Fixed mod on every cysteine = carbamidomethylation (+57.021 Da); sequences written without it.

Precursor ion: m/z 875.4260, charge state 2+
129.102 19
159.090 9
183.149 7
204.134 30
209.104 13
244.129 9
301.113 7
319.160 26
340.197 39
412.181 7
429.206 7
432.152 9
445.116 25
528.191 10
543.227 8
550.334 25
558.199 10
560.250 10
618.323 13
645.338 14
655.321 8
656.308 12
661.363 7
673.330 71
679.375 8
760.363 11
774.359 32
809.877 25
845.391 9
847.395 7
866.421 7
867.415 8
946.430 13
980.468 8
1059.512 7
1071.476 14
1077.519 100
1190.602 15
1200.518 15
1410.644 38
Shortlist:
  KDGQMLPGEDEPLHAL | 0.99
Modified residues: none
Calculated mass: 1748.8403 Da
Mass error: -1.6 ppm
Matched intensity: 74%
Bonds covered: 10 of 15
From protein: Splicing factor 1 (SF1, Q15637)
Measured neutral mass: 1748.837 Da
Order not shown by the fragments: K1-D2, G3-Q4, G8-D10, P12-L13
Peak annotations:
1077.519: y10
673.330: b6
340.197: y3
1410.644: b13
774.359: b14++
809.877: b15++
550.334: y5
1200.518: b11
1190.602: y11
1071.476: b10
645.338: a6
209.104: internal HA
656.308: b6-NH3
560.250: b5
528.191: internal PGEDE
244.129: b2
432.152: internal DGQM
655.321: b6-H2O
543.227: b5-NH3
980.468: y9
679.375: y6
1059.512: y10-H2O
661.363: y6-H2O
866.421: precursor-H2O++
429.206: b4
301.113: internal DGQ
412.181: b4-NH3

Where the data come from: Species: Homo sapiens. Method development for a DNA pull-down combined with on-bead digestion and dimethyl labeling or label-free LC-MS/MS quantification to identify transcription factors binding specific DNA motifs. Pull-down conditions (digestion, detergent, extract and DNA amounts) are optimised with an SP1 motif, then applied to GATA1, RUNX1 and SP1 motifs in K562 cells, primary foreskin fibroblasts and PBMCs, alongside deep nuclear proteomes of K562 and PBMCs. The sample: strain: K562; treatment: none (nuclear proteome); extract: nuclear extract, FASP digest; method: label-free, UPS2 spike-in. Fragmentation by HCD.